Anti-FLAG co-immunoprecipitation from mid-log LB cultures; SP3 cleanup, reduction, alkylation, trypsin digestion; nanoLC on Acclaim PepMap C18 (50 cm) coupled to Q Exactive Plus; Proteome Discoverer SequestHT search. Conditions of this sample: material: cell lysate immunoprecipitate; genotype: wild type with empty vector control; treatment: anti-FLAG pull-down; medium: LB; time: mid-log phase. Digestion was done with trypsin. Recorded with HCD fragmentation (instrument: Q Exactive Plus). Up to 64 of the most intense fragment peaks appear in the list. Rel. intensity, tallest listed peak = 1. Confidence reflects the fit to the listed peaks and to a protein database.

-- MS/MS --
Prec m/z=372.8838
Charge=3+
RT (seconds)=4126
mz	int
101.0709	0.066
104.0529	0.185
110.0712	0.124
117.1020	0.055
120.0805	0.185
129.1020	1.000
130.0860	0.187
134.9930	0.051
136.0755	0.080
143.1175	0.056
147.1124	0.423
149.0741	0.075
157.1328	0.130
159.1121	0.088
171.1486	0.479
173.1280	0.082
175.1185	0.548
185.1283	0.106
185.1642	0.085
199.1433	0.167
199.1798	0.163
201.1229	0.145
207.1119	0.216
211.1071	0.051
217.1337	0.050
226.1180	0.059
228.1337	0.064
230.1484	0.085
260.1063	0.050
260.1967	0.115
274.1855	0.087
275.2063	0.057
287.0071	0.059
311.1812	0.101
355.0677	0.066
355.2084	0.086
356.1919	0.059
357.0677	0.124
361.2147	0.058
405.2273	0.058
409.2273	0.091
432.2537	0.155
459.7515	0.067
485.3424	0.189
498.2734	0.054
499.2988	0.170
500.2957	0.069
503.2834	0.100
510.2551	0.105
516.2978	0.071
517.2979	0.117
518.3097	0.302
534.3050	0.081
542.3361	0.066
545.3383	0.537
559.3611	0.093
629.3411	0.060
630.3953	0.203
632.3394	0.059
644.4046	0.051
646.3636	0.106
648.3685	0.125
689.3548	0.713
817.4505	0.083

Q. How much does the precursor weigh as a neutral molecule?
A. The m/z less the proton mass (1.00728), all multiplied by 3, is 1115.630 Da.

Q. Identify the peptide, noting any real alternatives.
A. VVTKGETNIR (very high)

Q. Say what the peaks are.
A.
171.1486	a2+
175.1185	y1+
199.1433	b2+
409.2273	y7++
459.7515	y8++
632.3394	y5+
689.3548	y6+
817.4505	y7+